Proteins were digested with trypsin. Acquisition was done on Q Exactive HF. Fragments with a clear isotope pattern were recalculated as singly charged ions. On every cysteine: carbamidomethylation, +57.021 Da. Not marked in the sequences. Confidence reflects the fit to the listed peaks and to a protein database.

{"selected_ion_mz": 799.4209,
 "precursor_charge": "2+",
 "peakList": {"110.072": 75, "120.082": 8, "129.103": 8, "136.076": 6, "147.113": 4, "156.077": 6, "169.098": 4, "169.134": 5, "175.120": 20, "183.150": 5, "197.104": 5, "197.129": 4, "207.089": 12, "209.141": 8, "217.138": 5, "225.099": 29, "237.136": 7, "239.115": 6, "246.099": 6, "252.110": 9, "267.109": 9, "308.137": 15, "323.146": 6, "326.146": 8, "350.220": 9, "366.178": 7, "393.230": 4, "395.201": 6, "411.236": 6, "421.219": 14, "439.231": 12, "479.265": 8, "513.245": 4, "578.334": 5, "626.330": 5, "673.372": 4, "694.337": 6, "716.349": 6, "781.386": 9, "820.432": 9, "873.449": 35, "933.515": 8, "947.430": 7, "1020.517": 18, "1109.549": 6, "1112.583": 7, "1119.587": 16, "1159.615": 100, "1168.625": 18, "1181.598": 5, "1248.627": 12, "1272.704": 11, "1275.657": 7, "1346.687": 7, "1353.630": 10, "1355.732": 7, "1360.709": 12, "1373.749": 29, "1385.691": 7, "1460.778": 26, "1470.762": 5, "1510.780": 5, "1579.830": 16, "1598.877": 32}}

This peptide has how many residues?
14 residues long.

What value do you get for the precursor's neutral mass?
1596.827 Da, which is the difference m/z − 1.00728 multiplied by 2.

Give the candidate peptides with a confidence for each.
HSTLPELFAEQVAR - very strong

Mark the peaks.
m/z 110.072: immonium H
m/z 120.082: immonium F
m/z 175.120: y1+
m/z 197.104: a2+
m/z 207.089: b2-H2O+
m/z 225.099: b2+
m/z 308.137: b3-H2O+
m/z 326.146: b3+
m/z 411.236: a4+
m/z 421.219: b4-H2O+
m/z 439.231: b4+
m/z 673.372: y6+
m/z 820.432: y7+
m/z 933.515: y8+
m/z 1159.615: y10+
m/z 1272.704: y11+
m/z 1355.732: y12-H2O+
m/z 1373.749: y12+
m/z 1460.778: y13+